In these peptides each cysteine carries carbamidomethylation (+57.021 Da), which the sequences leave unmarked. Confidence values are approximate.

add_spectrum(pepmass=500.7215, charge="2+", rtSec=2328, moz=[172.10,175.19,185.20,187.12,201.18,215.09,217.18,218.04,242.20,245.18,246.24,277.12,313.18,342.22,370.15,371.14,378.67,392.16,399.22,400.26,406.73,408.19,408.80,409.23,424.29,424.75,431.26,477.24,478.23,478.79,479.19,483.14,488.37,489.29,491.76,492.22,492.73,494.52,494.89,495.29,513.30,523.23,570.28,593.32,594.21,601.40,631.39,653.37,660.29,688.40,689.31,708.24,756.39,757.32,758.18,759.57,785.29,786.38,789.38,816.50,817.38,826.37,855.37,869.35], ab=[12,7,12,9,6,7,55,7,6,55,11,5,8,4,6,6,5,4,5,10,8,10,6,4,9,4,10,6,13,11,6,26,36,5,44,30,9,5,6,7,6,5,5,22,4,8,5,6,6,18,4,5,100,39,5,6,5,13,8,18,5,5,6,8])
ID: MLYDSTDR
P(correct): 0.99
Other possibilities: -
Mods: none
Formula: C41H65N11O16S
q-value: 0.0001
Protein match: Trichohyalin-plectin-homology domain-containing protein (AB1Y20_000225, A0AB34K8E8)
Explained peaks:
756.39,y6
217.18,a2
245.18,b2
491.76,precursor-H2O^2+
757.32,y6 isotope
593.32,y5
478.23,y4
408.19,b3
869.35,y7
495.29,a4
175.19,y1
826.37,b7
523.23,b4
378.67,y6^2+
594.21,y5 isotope

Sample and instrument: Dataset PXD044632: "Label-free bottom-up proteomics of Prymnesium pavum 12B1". Sample from Prymnesium parvum. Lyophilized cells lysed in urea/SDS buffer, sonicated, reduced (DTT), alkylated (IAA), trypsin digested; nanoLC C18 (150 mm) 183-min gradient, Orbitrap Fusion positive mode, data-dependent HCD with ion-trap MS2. Experimental condition: strain: 12B1; material: lyophilized cell pellet; extract: tryptic peptides (urea/SDS lysate). Proteins were digested with trypsin. Instrument used: Orbitrap Fusion. Fragmentation used: CID. MS2 resolution: low (0.5 m/z tolerance).